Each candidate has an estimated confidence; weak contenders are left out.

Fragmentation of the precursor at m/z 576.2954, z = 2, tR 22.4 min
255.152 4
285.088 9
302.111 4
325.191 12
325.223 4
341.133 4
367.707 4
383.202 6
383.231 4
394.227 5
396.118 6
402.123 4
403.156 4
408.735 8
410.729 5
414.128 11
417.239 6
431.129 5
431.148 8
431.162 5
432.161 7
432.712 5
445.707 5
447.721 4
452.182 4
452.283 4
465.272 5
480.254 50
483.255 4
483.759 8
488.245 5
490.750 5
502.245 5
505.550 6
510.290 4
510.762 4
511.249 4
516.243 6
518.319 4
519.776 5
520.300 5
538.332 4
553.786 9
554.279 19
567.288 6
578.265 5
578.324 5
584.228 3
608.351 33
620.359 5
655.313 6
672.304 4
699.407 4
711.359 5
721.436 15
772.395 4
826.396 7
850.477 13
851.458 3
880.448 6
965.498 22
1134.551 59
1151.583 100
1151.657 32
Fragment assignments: 383.202 y_3, 480.254 y_4, 608.351 y_5, 721.436 y_6, 850.477 y_7, 965.498 y_8, 483.255 y_8^2+, 302.111 b_2, 431.162 b_3, 655.313 b_5-NH3, 403.156 a_3, 567.288 p-H2O^2+, 1151.583 p
Best match: WDEIKPQVH (high)
Chemical formula: C53H78N14O15
Theoretical neutral mass: 1150.5771 Da
Error: -0.7 ppm
Backbone bonds with an ion: 6 of 8
Protein's organism: Caulobacter vibrioides
Measured neutral mass: 1150.576 Da
Peptide ends: one end was not made by the enzyme

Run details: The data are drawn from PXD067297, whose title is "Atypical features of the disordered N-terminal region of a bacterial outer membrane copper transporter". The sample comes from Caulobacter vibrioides NA1000. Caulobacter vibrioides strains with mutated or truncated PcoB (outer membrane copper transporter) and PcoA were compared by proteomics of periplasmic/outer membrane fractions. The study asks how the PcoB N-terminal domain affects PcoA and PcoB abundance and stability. Digestion enzyme: trypsin. Instrument: timsTOF Pro.